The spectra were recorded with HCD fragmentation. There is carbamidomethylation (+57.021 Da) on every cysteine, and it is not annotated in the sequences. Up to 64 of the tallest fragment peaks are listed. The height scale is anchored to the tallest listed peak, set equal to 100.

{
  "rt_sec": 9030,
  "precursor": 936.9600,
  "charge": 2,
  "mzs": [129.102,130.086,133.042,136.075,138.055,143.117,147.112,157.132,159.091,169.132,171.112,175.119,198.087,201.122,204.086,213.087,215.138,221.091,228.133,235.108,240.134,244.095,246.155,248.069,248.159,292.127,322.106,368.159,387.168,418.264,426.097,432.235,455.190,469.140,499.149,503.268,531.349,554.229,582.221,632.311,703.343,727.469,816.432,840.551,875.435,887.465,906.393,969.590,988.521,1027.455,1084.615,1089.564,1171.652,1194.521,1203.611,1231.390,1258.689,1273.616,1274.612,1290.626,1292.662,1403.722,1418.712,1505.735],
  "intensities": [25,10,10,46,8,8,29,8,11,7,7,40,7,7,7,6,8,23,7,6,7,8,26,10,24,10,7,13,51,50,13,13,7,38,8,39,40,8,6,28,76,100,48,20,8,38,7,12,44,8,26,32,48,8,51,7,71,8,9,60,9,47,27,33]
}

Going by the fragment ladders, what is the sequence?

Precursor: m/z 936.9600; charge: 2+; neutral mass: 1871.905 Da.

From a start of water plus a proton (19.018), the y ions read from the C-terminal end:
y1 147.112: +128.094 = K
y2 248.159: +101.047 = T
y4 418.264: +170.105 = tentatively A + V, or G + L/I, order unknown
y5 531.349: +113.085 = L/I
y7 727.469: +196.120 = tentatively P + V, order unknown
y8 840.551: +113.082 = L/I
y9 969.590: +129.039 = E
y10 1084.615: +115.025 = D
y11 1171.652: +87.037 = S
y12 1258.689: +87.037 = S
y13 1418.712: +160.023 = C(+57.02)
y14 1505.735: +87.023 = S
Between the last y ion and the whole peptide (MH+): 367.18 = a gap, left open

The b ladder begins at 1.007 (a proton) and is read from the N-terminus:
b2 221.091: +220.084 = tentatively G + Y, order unknown
b3 368.159: +147.068 = F
b4 455.190: +87.031 = S

The steps fix {220.084}FSCSSDEL{196.120}L{170.105}TK, where a mass stands for residues that they leave open. L is written for L/I.

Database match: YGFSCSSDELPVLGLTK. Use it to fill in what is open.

YG accounts for the 220.084 gap (calc. 220.085).
PV accounts for the 196.120 gap (calc. 196.121).
GL accounts for the 170.105 gap (calc. 170.106).
Calculated mass 1871.898 Da; observed 1871.905 Da.

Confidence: very strong, 99%
Annotated peaks: y1-H2O at 129.102, y1-NH3 at 130.086, immonium C(cam) at 133.042, immonium Y at 136.075, y1 at 147.112, b2 at 221.091, y2 at 248.159, GFS internal at 292.127, b3 at 368.159, y4 at 418.264, b4 at 455.190, y5 at 531.349, y7 at 727.469, y8 at 840.551, y9 at 969.590, y10 at 1084.615, y11 at 1171.652, y12 at 1258.689, y13 at 1418.712, y14 at 1505.735